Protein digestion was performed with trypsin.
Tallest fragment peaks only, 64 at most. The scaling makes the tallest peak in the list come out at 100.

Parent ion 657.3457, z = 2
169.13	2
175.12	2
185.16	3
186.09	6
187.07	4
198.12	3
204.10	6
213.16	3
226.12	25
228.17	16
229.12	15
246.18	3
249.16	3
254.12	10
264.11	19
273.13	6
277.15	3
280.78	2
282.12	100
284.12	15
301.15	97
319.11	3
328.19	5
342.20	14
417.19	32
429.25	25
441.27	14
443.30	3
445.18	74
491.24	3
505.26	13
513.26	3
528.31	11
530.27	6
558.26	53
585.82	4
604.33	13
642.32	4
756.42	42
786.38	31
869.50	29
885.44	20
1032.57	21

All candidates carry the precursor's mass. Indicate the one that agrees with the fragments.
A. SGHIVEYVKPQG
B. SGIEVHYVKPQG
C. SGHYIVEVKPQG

C, which is SGHYIVEVKPQG.

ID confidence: near certain
Fragment ions:
- y2, 204.10
- y3, 301.15
- y4, 429.25
- y5, 528.31
- y7, 756.42
- y8, 869.50
- y9, 1032.57
- b3, 282.12
- b4, 445.18
- b5, 558.26
- b7, 786.38
- b8, 885.44
- y2-H2O, 186.09
- y2-NH3, 187.07
- y3-NH3, 284.12
- b3-H2O, 264.11
- a3, 254.12
- a4, 417.19
- a5, 530.27
- internal IV-CO, 185.16
- internal PQ-CO, 198.12
- internal IV, 213.16
- internal PQ, 226.12
- internal VK, 228.17
- internal VE, 229.12
- internal YI-CO, 249.16
- internal YI, 277.15
- internal VEV, 328.19
- internal IVE, 342.20
- internal IVEV, 441.27
- internal YIVE, 505.26